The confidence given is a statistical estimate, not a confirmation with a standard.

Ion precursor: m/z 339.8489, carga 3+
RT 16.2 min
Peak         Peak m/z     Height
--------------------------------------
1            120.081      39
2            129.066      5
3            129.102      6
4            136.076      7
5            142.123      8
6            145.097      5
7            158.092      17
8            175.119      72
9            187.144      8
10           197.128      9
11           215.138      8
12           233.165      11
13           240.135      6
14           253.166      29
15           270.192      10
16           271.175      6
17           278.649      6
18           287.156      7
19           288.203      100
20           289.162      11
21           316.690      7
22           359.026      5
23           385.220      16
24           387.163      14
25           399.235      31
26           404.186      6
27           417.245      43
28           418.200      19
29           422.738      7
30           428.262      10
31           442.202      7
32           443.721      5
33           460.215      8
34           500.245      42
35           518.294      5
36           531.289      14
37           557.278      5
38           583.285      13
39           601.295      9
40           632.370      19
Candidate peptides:
  LRDDTELR | 99%
Calculated mass: 1016.5251 Da; Precursor error: -0.2 ppm; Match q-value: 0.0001; Source protein: Fumarylacetoacetase (FAH, P16930); Position in protein: 96-103; Protein's organism: Homo sapiens; Observed mass: 1016.525 Da; Residues whose order the peaks leave open: L1-R2
Marked peaks:
| m/z | ion |
|---|---|
| 175.119 | y1+ |
| 288.203 | y2+ |
| 417.245 | y3+ |
| 518.294 | y4+ |
| 270.192 | b2+ |
| 385.220 | b3+ |
| 500.245 | b4+ |
| 601.295 | b5+ |
| 158.092 | y1-NH3+ |
| 271.175 | y2-NH3+ |
| 399.235 | y3-H2O+ |
| 443.721 | y7-H2O++ |
| 253.166 | b2-NH3+ |
| 583.285 | b5-H2O+ |
| 387.163 | RDD internal |

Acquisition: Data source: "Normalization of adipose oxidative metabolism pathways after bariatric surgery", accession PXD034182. Sample species: Homo sapiens. Recorded for this sample: material: subcutaneous abdominal adipose tissue; clinical group: morbid obesity; time: baseline (at surgery). For digestion, trypsin was used. Instrument: Q Exactive HF (fragmentation by HCD).